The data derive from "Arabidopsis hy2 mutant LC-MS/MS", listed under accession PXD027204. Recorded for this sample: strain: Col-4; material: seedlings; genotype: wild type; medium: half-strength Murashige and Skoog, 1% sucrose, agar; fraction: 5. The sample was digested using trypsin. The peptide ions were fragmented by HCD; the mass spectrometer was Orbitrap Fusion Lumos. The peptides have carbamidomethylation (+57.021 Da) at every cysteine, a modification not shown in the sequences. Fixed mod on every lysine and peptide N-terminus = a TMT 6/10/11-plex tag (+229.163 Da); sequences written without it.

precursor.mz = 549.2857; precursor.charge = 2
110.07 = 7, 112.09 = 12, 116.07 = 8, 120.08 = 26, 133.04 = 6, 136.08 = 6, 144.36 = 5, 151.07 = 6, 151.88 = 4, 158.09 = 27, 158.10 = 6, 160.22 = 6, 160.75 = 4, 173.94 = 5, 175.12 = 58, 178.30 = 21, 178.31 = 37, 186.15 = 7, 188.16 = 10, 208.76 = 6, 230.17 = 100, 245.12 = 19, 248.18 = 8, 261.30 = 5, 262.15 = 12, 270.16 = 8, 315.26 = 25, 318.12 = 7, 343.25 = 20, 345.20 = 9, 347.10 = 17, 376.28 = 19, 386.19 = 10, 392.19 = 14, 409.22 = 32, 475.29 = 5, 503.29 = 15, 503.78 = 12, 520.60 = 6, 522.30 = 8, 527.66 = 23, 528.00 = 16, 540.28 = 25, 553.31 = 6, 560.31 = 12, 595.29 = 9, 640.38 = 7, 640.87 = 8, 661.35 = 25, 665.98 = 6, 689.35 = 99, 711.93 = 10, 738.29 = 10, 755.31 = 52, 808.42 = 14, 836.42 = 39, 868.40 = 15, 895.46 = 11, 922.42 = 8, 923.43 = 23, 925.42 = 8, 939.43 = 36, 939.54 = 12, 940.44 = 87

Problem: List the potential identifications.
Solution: ICGEFSR
How sure: 99%

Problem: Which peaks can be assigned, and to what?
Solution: 175.12 y1 +R | 262.15 y2 +S | 409.22 y3 +F | 595.29 y5 +GE | 755.31 y6 +C | 343.25 b1 +I | 503.29 b2 +C | 560.31 b3 +G | 689.35 b4 +E | 836.42 b5 +F | 158.09 y1-NH3 | 245.12 y2-NH3 | 392.19 y3-NH3 | 738.29 y6-NH3 | 315.26 a1 | 475.29 a2 | 661.35 a4 | 808.42 a5 | 540.28 precursor-H2O^2 | 347.10 int CGE | 112.09 imm. R-NH3 | 120.08 imm. F | 133.04 imm. C(cam) | 230.17 whole tag

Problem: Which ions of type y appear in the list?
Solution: y1, y2, y3, y5 and y6.

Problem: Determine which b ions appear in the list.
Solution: b1, b2, b3, b4 and b5.

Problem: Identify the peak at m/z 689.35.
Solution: It is b4 at m/z 689.35: the first 4 residues (ICGE), charge 1+.